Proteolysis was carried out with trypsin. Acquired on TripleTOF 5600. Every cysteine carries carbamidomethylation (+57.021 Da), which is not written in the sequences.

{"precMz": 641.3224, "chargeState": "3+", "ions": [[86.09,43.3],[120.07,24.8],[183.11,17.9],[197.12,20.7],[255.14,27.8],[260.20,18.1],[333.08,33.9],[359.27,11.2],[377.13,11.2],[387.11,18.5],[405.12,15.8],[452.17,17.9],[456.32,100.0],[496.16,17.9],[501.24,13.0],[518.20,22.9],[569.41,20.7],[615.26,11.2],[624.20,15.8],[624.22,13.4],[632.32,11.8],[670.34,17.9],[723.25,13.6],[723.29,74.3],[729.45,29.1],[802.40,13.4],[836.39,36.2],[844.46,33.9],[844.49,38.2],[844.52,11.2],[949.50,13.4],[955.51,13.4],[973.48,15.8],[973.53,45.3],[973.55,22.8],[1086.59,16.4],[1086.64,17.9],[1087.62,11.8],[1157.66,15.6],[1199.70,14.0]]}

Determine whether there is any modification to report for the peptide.
Modifications to report: none.

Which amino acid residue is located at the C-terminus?
K, that is, lysine.

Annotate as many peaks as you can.
260.20 → y2
333.08 → b3
359.27 → y3
456.32 → y4
496.16 → b4
569.41 → y5
624.20 → b5
723.29 → b6
729.45 → y6
844.46 → y7
955.51 → y8-H2O
1086.59 → y9
1199.70 → y10

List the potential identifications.
* GDCYQVLIEDCIPVLK	99%